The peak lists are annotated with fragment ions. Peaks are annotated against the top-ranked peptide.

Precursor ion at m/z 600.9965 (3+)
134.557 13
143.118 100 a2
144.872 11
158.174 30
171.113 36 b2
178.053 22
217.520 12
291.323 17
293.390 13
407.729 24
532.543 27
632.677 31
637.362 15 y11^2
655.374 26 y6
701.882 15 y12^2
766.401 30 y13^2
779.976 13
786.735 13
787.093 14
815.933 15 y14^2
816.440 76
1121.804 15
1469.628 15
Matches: {"GLVEEYVEKVPNPSLK": 0.90}
Precursor error: +0.4 ppm | Share of listed intensity explained: 41% | Bond coverage: 5 of 15 | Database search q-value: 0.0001 | Protein match: Mapk-regulated corepressor-interacting protein 1 (MCRIP1, C9JLW8) | Position in protein: 61-76 | Taxon: Homo sapiens | Stretches of unproven order: G1-L2, Y6-V10, P11-K16

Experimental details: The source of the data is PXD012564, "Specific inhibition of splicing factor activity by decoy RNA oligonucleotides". Sample from Homo sapiens. The sample: strain: HEK293; material: nuclear extract; extract: biotinylated RNA oligonucleotide pull-down. The sample was digested using trypsin. Tandem mass spectra were obtained on Q Exactive. Fragment peaks have been charge-reduced to 1+ wherever their charge could be determined.